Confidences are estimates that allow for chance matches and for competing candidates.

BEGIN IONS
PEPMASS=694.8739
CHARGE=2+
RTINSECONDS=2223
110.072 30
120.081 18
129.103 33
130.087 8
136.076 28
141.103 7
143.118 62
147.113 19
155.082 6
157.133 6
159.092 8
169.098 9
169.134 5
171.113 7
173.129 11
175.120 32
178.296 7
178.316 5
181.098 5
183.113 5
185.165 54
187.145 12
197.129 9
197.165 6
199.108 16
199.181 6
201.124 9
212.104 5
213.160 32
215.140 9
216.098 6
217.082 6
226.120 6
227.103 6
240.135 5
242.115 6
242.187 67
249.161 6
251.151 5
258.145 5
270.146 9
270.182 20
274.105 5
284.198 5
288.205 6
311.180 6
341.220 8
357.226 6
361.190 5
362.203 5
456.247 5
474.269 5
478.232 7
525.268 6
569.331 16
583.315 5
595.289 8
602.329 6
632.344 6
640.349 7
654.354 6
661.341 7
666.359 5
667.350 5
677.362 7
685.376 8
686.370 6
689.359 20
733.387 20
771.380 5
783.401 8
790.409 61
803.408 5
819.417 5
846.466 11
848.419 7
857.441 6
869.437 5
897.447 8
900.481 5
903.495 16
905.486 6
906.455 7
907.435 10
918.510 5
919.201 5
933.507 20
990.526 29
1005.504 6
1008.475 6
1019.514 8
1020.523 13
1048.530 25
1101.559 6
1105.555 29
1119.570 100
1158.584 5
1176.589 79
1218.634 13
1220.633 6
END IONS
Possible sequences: {"LVADSITSQLE(cam)R": "70%", "other": "30%"}
Peak labels:
| m/z | ion |
|---|---|
| 1176.589 | y_10 |
| 790.409 | y_6 |
| 185.165 | a_2 |
| 175.120 | y_1 |
| 213.160 | b_2 |
| 990.526 | y_8 |
| 1105.555 | y_9 |
| 689.359 | y_5 |
| 903.495 | y_7 |
| 602.329 | y_4 |
| 274.105 | ADS internal |
| 284.198 | b_3 |
| 474.269 | y_3 |
| 1158.584 | y_10-H2O |

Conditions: Enzymatic digestion was performed using trypsin. Note that the data were acquired on Orbitrap Fusion Lumos with HCD fragmentation.